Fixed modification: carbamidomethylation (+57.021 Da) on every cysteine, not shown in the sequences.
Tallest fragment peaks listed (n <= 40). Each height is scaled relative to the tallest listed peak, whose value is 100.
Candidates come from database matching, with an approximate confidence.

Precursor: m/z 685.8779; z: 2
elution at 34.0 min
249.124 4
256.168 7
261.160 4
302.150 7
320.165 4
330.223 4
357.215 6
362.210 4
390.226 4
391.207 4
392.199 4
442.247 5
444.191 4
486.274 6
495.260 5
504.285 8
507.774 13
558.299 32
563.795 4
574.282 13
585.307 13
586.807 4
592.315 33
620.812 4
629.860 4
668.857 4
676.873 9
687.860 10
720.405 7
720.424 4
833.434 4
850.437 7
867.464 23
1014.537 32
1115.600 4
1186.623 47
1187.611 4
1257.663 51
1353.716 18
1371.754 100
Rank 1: IAATFFKPSFNK - confident
Molecular formula: C67H99N15O16
Calculated mass: 1369.7394 Da
Matched intensity: 61%
Backbone bonds with an ion: 9 of 11
Taxon: Brucella abortus
Measured neutral mass: 1369.741 Da
Assignments:
249.124 4 internal TF
256.168 7 b3
261.160 4 y2
302.150 7 n/a
320.165 4 n/a
330.223 4 n/a
357.215 6 b4
362.210 4 n/a
390.226 4 b7²⁺
391.207 4 n/a
392.199 4 n/a
442.247 5 n/a
444.191 4 n/a
486.274 6 b5-H2O
495.260 5 y4
504.285 8 b5
507.774 13 y8²⁺
558.299 32 y9²⁺
563.795 4 n/a
574.282 13 n/a
585.307 13 y10-NH3²⁺
586.807 4 n/a
592.315 33 y5
620.812 4 y11-NH3²⁺
629.860 4 n/a
668.857 4 n/a
676.873 9 parent-H2O²⁺
687.860 10 n/a
720.405 7 y6
720.424 4 n/a
833.434 4 n/a
850.437 7 y7-NH3
867.464 23 y7
1014.537 32 y8
1115.600 4 y9
1186.623 47 y10
1187.611 4 n/a
1257.663 51 y11
1353.716 18 n/a
1371.754 100 n/a

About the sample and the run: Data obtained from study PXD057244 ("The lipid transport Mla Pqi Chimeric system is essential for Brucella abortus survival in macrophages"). Sample origin: Brucella abortus. Recorded for this sample: material: cell lysate; extract: Strep-tag affinity pull-down of MpcA (MagStrep XT beads). The proteins underwent trypsin digestion. Acquired on timsTOF Pro.